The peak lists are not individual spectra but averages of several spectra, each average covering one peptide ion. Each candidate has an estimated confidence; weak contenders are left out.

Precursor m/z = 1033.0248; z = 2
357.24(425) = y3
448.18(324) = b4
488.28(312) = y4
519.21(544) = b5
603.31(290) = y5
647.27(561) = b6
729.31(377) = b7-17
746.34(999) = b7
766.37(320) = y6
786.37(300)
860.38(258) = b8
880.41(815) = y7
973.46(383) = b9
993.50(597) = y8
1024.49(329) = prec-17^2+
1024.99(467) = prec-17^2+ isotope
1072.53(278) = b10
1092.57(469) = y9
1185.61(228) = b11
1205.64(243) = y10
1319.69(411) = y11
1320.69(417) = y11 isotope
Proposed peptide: GFDQAQVNLVINYDMPIK
Confidence in the match: 99%
Mods: none | Elemental formula: C93H145N23O28S | Explained intensity: 97%

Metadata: This one is from Zea mays. Precursor fragmentation: CID.